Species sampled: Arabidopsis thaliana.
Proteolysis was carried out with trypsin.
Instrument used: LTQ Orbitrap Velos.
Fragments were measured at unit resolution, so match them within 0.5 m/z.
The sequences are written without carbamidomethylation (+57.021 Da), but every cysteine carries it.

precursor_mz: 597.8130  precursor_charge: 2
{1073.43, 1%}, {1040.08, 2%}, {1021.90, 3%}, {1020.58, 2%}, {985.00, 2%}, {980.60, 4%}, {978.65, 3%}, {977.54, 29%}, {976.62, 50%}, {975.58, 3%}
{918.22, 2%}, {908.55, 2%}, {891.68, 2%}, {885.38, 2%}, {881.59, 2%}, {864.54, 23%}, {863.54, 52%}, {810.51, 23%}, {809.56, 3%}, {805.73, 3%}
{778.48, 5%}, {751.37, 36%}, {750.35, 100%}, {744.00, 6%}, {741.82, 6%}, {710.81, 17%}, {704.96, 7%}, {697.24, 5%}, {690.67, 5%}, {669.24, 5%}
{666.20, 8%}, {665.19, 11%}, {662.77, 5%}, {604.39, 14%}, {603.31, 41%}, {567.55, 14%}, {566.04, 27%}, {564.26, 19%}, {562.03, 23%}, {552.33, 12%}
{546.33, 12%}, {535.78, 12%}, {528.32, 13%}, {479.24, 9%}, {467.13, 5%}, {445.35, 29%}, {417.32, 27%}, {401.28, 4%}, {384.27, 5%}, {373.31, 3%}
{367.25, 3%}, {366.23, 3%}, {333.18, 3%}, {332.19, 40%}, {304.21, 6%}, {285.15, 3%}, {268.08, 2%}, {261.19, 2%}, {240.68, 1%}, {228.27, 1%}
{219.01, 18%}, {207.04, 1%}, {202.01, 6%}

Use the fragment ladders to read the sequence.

The precursor is at m/z 597.8130, its charge is 2+, and its neutral mass is 1193.611 Da.

y ladder, starting at 19.018 for water plus a proton, read from the C-terminus:
y? 417.32: +398.30 = residues left unassigned
y? 546.33: +129.01 = E
y? 603.31: +56.98 = G
y? 750.35: +147.04 = F
y? 863.54: +113.19 = L/I
y? 976.62: +113.08 = L/I
What remains between the final y ion and the whole peptide (MH+)? 218.00 = possibly A + F, or A + M(+15.99), or M + S

Take a proton (1.007) as the start and read the b series from the N-terminus:
b2 219.01: +218.00 = possibly A + F, or A + M(+15.99), or M + S
b3 332.19: +113.18 = L/I
b4 445.35: +113.16 = L/I
b? 778.48: +333.13 = possibly F + W, or M(+15.99) + W
b? 1020.58: +242.10 = possibly E + L/I, or K/Q + N
Subtracting water and the last b ion from MH+: 156.03 = R

From these steps alone: (218.00 Da)LLFGE(242.10 Da)R. Leu and Ile weigh the same, so both are written L.

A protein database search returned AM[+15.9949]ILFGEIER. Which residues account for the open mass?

218.00 = AM[+15.9949] (calculated 218.073)
242.10 = IE (calculated 242.127)
Whole peptide: calculated 1193.611 Da, measured 1193.611.

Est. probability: 99%
Marked peaks:
y3+	417.32
y4+	546.33
y5+	603.31
y6+	750.35
y7+	863.54
y8+	976.62
b2+	219.01
b3+	332.19
b4+	445.35
b7+	778.48
b9+	1020.58
y4-H2O+	528.32
y5+ isotope	604.39
y6+ isotope	751.37
y7+ isotope	864.54
y8+ isotope	977.54